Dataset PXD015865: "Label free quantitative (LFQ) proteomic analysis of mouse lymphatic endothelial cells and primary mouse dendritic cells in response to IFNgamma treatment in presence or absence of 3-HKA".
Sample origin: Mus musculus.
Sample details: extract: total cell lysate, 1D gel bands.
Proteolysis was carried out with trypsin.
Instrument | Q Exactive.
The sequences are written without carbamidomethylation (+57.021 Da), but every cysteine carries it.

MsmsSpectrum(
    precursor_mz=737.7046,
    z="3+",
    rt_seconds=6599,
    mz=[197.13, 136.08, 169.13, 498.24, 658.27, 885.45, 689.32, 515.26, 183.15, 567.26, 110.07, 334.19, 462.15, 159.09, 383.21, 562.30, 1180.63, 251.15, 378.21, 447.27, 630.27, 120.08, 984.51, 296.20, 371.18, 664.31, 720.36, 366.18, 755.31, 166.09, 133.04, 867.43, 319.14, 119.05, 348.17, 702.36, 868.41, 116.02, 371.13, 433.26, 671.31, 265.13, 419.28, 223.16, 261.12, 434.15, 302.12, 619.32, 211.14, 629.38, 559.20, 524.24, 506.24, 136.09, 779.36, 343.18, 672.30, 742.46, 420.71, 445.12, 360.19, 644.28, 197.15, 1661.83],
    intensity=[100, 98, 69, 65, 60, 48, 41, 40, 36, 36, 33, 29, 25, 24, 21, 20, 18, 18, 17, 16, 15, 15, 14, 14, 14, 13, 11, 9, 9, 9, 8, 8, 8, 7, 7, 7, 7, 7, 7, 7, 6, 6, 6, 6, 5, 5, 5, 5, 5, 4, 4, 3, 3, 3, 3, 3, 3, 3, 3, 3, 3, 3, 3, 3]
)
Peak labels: 166.09 y1, 689.32 y6, 885.45 y8, 984.51 y9, 1180.63 y11, 197.13 b2, 383.21 b3, 498.24 b4, 658.27 b5, 755.31 b6, 868.41 b7, 671.31 y6-H2O, 867.43 y8-H2O, 169.13 a2, 630.27 a5, 183.15 int PI-CO, 211.14 int PI, 223.16 int HL-CO, 251.15 int HL, 261.12 int YP, 296.20 int PVV, 334.19 int PVH, 360.19 int YPV, 366.18 int HLD, 433.26 int VPVH, 447.27 int PVHL, 462.15 int WDC, 559.20 int WDCP, 562.30 int PVHLD, 629.38 int PVVPVH, 110.07 immonium H, 120.08 immonium F, 133.04 immonium C(cam), 136.08 immonium Y, 159.09 immonium W
Candidate: (+26)-VAWDCPIYPVVPVHLDGTF
P(correct): 90%
Modified residues: an acetaldehyde adduct on the N-terminus; Calculated monoisotopic mass: 2210.0870 Da; Backbone bonds with an ion: 11 of 18; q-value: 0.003; Order not shown by the fragments: V1-A2, P9-V10, P12-V13, H14-T18